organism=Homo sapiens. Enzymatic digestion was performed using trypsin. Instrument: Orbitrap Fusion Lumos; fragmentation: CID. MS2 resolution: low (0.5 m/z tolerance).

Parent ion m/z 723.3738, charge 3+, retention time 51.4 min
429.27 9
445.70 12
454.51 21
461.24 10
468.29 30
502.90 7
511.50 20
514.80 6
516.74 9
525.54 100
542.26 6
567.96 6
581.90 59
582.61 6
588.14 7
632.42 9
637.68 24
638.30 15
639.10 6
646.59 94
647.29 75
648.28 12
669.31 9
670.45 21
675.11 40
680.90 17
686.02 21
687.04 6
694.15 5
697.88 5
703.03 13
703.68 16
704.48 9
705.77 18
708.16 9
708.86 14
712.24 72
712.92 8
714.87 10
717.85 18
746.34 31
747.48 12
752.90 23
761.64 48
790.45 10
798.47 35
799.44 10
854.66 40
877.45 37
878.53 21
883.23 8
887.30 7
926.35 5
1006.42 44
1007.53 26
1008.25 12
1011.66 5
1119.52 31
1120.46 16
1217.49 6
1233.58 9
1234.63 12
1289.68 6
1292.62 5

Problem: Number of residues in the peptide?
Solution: Residues: 17.

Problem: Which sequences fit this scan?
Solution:
1) [TMT6plex]-AQLQQHNLEMVGEGTRQ (confident)

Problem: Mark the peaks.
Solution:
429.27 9 b2
445.70 12 unknown
454.51 21 unknown
461.24 10 y4
468.29 30 b6++
502.90 7 unknown
511.50 20 unknown
514.80 6 unknown
516.74 9 unknown
525.54 100 b7++
542.26 6 b3
567.96 6 unknown
581.90 59 b8++
582.61 6 unknown
588.14 7 unknown
632.42 9 unknown
637.68 24 unknown
638.30 15 unknown
639.10 6 unknown
646.59 94 b9++
647.29 75 y6
648.28 12 y6 iso1
669.31 9 unknown
670.45 21 b4
675.11 40 unknown
680.90 17 unknown
686.02 21 y12++
687.04 6 unknown
694.15 5 unknown
697.88 5 unknown
703.03 13 b10-H2O++
703.68 16 unknown
704.48 9 unknown
705.77 18 unknown
708.16 9 unknown
708.86 14 unknown
712.24 72 b10++
712.92 8 unknown
714.87 10 unknown
717.85 18 unknown
746.34 31 y7
747.48 12 y7 iso1
752.90 23 unknown
761.64 48 b11++
790.45 10 unknown
798.47 35 b5
799.44 10 b5 iso1
854.66 40 b13++
877.45 37 y8
878.53 21 y8 iso1
883.23 8 b14++
887.30 7 unknown
926.35 5 unknown
1006.42 44 y9
1007.53 26 y9 iso1
1008.25 12 unknown
1011.66 5 b16++
1119.52 31 y10
1120.46 16 y10 iso1
1217.49 6 unknown
1233.58 9 y11
1234.63 12 unknown
1289.68 6 unknown
1292.62 5 unknown